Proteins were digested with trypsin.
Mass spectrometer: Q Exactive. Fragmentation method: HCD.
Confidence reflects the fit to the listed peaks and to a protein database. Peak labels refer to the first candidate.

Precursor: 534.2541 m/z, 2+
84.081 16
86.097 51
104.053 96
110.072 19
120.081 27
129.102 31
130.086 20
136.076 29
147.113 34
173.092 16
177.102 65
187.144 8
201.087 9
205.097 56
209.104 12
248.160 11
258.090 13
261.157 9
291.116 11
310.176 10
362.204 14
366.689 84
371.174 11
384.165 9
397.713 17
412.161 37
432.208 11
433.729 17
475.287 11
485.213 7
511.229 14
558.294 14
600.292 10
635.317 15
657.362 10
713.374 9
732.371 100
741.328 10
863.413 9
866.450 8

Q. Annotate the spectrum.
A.
732.371: y6
104.053: Imm-M
366.689: y6++
177.102: a2
205.097: b2
86.097: Imm-L/I
147.113: y1
129.102: y1-H2O
120.081: Imm-F
130.086: y1-NH3
84.081: Imm-K-NH3
635.317: y5
362.204: y3
258.090: int. PC[+57.0215]
475.287: y4
432.208: y7++
248.160: y2
371.174: int. PC[+57.0215]I
863.413: y7

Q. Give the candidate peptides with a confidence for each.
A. {"GFMPC[+57.0215]INTK": "99%"}